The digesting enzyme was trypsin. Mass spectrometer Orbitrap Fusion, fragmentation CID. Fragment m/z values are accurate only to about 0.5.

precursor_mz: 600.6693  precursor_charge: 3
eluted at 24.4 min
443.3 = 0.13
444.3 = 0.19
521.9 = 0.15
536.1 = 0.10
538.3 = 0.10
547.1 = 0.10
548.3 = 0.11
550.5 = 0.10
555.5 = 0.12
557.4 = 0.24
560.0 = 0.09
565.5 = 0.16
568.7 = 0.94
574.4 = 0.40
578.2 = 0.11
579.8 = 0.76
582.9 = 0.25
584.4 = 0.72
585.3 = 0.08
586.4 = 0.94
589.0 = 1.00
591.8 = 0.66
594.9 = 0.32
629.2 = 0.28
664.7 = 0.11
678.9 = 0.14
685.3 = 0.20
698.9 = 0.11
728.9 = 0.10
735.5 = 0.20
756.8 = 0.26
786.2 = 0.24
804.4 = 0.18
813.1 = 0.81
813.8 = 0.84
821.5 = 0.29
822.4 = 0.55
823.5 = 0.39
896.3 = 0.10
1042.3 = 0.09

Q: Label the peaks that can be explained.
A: 629.2 is y6, 678.9 is y13(2+), 735.5 is y14(2+), 444.3 is b2, 557.4 is b3, 685.3 is b4, 586.4 is b9(2+), 698.9 is b11(2+), 813.8 is b14(2+), 804.4 is b14-18(2+), 594.9 is p-18(3+)

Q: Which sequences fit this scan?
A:
1) [TMT6plex]-TLLQTTGARPQGGDR (0.99)

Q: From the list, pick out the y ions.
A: y6, y13 and y14.